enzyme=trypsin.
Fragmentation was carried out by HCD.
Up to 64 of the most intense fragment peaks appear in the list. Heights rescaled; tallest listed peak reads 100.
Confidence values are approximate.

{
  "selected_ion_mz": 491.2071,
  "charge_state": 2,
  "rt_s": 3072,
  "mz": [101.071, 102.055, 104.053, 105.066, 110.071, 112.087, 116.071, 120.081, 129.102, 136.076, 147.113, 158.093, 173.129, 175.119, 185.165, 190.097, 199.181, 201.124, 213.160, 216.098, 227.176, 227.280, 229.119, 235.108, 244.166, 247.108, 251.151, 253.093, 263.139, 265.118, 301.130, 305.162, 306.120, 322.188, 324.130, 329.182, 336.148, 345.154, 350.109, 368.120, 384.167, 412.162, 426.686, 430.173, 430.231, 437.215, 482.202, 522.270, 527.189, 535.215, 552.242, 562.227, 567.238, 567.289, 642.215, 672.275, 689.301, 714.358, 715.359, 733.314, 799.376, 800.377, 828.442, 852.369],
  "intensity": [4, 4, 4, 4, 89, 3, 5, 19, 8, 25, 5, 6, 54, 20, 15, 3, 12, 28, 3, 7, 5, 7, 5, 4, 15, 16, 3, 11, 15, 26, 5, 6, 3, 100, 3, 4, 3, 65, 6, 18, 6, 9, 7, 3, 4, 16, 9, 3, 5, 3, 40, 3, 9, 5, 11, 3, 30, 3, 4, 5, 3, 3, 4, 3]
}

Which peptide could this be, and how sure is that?
EYHDDFR
Match probability: 99%

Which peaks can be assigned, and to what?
{"a1": 102.055, "H immonium": 110.071, "R-NH3 immonium": 112.087, "F immonium": 120.081, "Y immonium": 136.076, "y1-NH3": 158.093, "y1": 175.119, "internal HD": 253.093, "a2": 265.118, "internal YH": 301.130, "y2-NH3": 305.162, "y2": 322.188, "y5-H2O++": 336.148, "y5++": 345.154, "internal HDD": 368.120, "b3-H2O": 412.162, "y6++": 426.686, "b3": 430.173, "y3": 437.215, "prec-H2O++": 482.202, "b4-H2O": 527.189, "y4-NH3": 535.215, "y4": 552.242, "b5-H2O": 642.215, "y5-NH3": 672.275, "y5": 689.301, "y6": 852.369}

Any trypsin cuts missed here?
None present.